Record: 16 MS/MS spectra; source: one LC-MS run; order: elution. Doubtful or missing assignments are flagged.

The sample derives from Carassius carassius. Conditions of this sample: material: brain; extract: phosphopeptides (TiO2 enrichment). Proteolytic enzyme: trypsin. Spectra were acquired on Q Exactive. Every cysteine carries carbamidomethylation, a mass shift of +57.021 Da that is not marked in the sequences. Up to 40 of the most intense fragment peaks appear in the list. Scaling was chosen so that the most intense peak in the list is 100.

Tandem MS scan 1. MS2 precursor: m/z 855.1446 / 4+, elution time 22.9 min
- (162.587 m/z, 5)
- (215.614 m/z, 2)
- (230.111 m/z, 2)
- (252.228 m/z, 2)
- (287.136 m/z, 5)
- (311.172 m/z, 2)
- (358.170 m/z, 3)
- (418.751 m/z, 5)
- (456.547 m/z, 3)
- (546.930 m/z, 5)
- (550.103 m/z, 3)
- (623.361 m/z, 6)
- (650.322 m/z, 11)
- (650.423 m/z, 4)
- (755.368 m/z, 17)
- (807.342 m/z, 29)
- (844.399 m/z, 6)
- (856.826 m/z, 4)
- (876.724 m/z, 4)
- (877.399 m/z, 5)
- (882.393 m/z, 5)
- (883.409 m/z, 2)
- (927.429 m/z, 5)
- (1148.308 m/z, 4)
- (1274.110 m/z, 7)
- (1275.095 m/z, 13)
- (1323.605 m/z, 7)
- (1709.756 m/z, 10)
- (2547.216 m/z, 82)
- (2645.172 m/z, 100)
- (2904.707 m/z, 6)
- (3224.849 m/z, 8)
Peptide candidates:
- SAQASGATVPPVSGQQSNSQS[Phospho]PHSAEHSPHTLR, probability 0.25
- SAQASGATVPPVSGQQSNSQSPHSAEHS[Phospho]PHTLR, probability 0.15
- SAQASGATVPPVSGQQSNSQSPHS[Phospho]AEHSPHTLR, probability 0.05
- SAQASGATVPPVSGQQSNS[Phospho]QSPHSAEHSPHTLR, probability 0.05
Assignments (best match): 230.111 internal GAT | 287.136 b3 | 358.170 b4 | 623.361 y5 | 755.368 b9-H2O | 882.393 y24(3+) | 927.429 y17-H3PO4(2+) | 1274.110 y24-H3PO4(2+) | 2547.216 y24-H3PO4 | 2645.172 y24

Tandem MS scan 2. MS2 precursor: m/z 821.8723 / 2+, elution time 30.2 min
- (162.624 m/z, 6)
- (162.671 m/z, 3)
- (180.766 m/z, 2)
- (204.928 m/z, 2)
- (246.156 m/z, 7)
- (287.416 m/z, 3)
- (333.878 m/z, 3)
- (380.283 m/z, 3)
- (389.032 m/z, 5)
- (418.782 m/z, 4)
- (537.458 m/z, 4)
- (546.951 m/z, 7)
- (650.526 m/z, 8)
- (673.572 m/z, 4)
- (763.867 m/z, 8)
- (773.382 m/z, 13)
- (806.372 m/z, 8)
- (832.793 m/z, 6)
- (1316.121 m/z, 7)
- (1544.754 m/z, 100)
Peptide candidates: no peptide assigned

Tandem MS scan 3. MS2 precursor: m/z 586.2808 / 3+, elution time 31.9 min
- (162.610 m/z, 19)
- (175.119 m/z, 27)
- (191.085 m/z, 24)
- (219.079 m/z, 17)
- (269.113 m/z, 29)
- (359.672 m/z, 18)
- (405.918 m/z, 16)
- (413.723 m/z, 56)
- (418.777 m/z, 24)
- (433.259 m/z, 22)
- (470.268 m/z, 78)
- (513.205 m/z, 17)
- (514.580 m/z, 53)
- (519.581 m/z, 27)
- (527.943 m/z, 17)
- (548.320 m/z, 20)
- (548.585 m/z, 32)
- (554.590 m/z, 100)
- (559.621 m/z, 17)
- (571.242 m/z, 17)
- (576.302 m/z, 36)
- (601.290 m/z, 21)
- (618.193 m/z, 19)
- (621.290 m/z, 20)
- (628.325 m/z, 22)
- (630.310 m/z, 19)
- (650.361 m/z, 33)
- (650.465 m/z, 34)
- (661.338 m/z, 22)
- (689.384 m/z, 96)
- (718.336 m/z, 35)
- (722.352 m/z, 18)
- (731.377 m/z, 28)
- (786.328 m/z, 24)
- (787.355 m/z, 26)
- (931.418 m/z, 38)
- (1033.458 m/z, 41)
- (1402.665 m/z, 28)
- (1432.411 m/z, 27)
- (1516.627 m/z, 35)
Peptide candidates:
- ISHTS[Phospho]PDIHLEAQTK, probability 0.70
- ISHT[Phospho]SPDIHLEAQTK, probability 0.15
Assignments (best match): 413.723 y7(2+) | 470.268 y8(2+) | 548.585 y14(3+) | 576.302 y5 | 661.338 y12-H3PO4(2+) | 689.384 y6

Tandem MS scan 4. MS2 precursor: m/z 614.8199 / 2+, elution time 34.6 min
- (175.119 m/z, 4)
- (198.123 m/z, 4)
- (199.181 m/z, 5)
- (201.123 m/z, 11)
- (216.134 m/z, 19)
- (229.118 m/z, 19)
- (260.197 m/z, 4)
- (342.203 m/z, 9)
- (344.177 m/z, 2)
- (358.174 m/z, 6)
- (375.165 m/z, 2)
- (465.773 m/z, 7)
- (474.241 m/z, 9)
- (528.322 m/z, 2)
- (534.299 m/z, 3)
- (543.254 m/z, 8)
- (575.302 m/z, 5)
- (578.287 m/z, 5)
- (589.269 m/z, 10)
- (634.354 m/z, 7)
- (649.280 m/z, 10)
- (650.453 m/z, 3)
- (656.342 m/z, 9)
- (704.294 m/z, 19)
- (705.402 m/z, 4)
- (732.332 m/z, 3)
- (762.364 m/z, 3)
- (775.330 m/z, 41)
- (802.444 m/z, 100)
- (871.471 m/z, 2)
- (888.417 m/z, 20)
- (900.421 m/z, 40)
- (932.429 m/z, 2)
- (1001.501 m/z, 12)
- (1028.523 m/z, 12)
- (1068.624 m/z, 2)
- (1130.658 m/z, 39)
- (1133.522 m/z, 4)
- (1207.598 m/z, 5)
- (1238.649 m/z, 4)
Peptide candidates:
- LSKPAS[Phospho]YAAIK, probability 0.90
Assignments: 201.123 b2 | 260.197 y2 | 465.773 y9-H3PO4(2+) | 634.354 y6-H3PO4 | 732.332 y6 | 802.444 y8-H3PO4 | 871.471 b9-H3PO4 | 900.421 y8 | 1028.523 y9

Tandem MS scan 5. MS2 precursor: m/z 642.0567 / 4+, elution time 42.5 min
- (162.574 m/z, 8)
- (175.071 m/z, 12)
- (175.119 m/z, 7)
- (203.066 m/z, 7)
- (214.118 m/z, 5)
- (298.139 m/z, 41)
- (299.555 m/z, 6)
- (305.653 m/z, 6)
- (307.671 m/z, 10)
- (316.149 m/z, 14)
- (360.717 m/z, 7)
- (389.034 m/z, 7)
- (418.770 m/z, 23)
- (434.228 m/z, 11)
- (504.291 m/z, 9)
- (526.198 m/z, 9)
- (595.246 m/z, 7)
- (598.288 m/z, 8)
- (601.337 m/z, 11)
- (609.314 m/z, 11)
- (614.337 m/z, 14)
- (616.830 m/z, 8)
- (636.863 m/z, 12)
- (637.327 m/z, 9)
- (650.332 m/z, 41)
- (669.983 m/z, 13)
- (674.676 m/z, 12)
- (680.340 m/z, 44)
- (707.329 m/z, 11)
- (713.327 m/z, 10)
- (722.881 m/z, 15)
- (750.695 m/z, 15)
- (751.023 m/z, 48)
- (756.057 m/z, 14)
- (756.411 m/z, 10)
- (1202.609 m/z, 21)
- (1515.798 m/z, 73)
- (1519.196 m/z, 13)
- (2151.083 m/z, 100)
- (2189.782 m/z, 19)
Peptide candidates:
- DSLLEGEHAAGDAPPPVKS[Phospho]PGRER, probability 0.90
Assignments: 175.071 a2 | 175.119 y1 | 203.066 b2 | 298.139 b3-H2O | 307.671 y5(2+) | 316.149 b3 | 504.291 y9-H3PO4(2+) | 601.337 y11-H3PO4(2+) | 614.337 y5 | 636.863 y12-H3PO4(2+) | 650.332 y11(2+) | 669.983 y19(3+) | 722.881 y14-H3PO4(2+) | 750.695 y21(3+) | 1202.609 y10 | 1515.798 y15-H3PO4

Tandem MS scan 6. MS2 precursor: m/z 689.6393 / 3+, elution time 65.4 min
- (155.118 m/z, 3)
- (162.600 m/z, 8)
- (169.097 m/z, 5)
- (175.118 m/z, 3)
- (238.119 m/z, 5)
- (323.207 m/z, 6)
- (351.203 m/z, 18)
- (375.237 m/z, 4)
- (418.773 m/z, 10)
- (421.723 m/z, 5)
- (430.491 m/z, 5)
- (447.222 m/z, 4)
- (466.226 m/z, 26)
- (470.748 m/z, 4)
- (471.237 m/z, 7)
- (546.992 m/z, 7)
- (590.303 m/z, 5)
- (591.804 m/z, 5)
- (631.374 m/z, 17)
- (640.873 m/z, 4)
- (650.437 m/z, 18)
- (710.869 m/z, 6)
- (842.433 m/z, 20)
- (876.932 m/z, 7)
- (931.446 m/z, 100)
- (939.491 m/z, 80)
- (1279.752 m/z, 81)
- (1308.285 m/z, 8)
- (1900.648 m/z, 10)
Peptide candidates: unknown

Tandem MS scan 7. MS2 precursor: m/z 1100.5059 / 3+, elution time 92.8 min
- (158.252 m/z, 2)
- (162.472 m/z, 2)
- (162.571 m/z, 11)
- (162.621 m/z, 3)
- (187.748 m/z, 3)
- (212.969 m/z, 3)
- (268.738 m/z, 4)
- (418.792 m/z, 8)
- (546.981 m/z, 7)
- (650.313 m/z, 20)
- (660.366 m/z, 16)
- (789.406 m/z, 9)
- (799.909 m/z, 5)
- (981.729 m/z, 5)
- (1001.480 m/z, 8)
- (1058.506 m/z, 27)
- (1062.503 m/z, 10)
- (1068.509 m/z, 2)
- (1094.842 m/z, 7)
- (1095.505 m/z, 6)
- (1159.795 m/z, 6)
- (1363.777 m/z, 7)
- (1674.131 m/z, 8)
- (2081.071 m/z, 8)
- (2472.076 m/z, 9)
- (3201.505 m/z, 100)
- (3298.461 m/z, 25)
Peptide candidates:
- NKFGSADNISALKDS[Phospho]LDEQQGPDEPVTSTR, probability 0.20
- NKFGS[Phospho]ADNISALKDSLDEQQGPDEPVTSTR, probability 0.20
- NKFGSADNIS[Phospho]ALKDSLDEQQGPDEPVTSTR, probability 0.20
Assignments (best match): 660.366 y6 | 789.406 y7 | 1001.480 y9 | 1058.506 y10 | 1094.842 p-NH3(3+)

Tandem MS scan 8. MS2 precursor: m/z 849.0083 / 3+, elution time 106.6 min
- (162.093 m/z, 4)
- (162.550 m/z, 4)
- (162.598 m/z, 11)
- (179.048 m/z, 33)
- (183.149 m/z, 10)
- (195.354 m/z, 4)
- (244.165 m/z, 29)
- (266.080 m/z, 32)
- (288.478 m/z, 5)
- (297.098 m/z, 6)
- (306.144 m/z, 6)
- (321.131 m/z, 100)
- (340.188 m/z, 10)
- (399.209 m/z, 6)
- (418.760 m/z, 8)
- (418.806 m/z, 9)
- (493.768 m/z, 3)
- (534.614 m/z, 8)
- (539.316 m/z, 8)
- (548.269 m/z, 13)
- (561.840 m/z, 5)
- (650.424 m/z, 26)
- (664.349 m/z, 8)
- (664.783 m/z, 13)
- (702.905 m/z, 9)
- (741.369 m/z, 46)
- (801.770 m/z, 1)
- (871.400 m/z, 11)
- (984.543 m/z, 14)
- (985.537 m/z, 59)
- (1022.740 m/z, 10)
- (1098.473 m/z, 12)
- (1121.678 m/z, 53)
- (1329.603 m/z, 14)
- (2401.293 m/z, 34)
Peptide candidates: unidentified

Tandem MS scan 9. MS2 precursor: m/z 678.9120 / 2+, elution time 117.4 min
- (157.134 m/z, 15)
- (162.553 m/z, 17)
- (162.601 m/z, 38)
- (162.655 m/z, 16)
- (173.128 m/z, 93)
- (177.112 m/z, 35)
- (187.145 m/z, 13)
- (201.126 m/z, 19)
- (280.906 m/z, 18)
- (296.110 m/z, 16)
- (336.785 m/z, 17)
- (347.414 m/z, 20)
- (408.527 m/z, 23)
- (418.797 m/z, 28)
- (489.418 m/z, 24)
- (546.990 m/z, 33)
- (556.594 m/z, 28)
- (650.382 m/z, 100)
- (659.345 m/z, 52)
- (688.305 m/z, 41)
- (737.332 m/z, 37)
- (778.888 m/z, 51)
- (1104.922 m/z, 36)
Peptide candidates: no confident match

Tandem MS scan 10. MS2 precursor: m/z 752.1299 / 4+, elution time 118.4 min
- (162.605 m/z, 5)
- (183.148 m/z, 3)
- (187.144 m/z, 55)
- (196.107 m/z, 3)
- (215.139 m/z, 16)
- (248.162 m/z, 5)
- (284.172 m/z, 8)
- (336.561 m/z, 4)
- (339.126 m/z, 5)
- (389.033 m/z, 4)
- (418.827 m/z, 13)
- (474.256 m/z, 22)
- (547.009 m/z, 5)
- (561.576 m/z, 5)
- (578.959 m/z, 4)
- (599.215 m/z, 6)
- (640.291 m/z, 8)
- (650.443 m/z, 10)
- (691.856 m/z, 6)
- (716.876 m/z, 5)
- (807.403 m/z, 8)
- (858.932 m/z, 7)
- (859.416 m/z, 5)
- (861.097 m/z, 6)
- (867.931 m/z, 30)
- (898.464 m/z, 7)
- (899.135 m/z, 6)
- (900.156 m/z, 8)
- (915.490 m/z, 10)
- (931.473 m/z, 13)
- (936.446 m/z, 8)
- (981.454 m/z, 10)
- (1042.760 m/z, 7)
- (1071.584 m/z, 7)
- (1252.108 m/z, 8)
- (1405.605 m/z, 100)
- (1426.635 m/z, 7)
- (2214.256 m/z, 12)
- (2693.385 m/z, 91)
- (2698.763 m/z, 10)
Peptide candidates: not identified

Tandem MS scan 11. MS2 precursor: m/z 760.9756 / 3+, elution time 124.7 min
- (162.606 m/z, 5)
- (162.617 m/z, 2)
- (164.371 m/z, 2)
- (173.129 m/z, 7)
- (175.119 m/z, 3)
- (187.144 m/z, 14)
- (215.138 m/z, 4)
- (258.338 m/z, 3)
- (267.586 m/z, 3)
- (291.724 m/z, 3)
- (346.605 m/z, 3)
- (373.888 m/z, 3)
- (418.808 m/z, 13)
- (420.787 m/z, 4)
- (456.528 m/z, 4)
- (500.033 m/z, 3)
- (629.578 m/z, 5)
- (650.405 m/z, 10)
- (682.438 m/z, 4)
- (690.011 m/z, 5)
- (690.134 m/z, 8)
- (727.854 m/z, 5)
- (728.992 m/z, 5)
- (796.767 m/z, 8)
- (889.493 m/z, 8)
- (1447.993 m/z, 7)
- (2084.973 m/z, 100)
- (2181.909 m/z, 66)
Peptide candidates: unidentified

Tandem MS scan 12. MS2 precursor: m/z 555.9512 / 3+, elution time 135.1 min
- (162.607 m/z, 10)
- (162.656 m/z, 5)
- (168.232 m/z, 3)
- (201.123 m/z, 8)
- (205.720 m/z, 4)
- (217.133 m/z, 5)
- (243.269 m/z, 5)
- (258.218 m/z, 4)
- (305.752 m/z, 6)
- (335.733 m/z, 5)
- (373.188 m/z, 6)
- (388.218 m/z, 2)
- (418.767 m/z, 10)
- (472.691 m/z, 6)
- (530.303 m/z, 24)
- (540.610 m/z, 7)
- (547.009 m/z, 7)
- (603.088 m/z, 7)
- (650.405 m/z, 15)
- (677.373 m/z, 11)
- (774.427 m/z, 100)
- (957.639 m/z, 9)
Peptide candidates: unidentified

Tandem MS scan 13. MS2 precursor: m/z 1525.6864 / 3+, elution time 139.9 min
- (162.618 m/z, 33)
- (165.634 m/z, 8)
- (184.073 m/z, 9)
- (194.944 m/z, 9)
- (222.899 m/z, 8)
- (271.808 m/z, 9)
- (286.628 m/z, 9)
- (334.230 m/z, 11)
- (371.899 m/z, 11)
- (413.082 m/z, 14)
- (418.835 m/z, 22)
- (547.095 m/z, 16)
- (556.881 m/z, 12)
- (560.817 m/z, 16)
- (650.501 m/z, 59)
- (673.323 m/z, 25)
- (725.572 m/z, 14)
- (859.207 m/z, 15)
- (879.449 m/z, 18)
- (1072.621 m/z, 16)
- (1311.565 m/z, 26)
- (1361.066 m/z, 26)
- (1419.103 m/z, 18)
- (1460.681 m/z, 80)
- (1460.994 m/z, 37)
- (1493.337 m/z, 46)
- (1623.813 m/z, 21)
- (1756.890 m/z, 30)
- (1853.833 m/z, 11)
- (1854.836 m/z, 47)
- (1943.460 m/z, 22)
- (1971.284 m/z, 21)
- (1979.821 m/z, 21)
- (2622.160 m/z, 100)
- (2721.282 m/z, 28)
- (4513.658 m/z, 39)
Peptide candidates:
- S[Phospho]CAENILSKIDDILLTSQTTEEEKCNS[Phospho]IQYVIFMYMK, probability 0.15
- S[Phospho]CAENILSKIDDILLTS[Phospho]QTTEEEKCNSIQYVIFMYMK, probability 0.10
- S[Phospho]CAENILSKIDDILLTSQTTEEEKCNSIQY[Phospho]VIFMYMK, probability 0.05
- S[Phospho]CAENILSKIDDILLT[Phospho]SQTTEEEKCNSIQYVIFMYMK, probability 0.05
Assignments (best match): 286.628 y4(2+) | 1311.565 b11 | 2622.160 y20

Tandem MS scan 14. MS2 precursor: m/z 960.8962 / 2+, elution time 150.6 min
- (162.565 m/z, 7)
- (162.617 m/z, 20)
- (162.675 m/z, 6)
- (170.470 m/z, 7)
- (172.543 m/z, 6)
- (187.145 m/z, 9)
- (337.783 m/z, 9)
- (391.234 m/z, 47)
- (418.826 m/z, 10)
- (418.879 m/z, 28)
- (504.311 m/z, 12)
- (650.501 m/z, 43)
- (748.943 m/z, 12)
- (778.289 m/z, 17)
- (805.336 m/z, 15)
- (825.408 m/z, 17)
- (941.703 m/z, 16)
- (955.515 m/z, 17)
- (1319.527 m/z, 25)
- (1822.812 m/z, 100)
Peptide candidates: unidentified

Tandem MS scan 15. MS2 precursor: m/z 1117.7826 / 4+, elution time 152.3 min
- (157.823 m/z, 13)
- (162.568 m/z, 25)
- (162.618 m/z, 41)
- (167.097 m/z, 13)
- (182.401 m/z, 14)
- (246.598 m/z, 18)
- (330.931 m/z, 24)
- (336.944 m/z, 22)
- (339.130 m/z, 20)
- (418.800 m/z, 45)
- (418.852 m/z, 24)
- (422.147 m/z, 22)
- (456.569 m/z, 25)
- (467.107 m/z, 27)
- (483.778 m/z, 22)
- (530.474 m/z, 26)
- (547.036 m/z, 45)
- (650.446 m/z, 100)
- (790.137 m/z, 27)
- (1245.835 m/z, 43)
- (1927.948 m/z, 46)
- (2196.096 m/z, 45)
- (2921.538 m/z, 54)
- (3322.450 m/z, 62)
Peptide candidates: none found

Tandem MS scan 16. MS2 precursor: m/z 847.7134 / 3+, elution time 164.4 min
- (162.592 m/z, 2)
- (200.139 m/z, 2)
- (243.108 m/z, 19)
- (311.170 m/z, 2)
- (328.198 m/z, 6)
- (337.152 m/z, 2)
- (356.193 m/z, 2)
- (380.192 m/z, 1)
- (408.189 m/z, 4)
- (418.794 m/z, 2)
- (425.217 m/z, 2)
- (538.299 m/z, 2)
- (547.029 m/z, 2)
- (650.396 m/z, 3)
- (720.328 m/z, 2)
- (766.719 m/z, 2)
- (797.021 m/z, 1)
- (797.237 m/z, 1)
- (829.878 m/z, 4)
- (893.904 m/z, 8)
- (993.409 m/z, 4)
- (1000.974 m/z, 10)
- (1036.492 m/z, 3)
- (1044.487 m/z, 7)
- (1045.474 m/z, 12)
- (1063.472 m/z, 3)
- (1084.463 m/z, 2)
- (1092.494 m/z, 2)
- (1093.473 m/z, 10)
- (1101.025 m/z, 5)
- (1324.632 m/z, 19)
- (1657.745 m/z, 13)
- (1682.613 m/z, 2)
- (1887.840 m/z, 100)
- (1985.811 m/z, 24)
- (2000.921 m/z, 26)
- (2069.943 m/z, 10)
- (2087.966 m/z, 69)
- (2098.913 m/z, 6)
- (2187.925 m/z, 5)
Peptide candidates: none found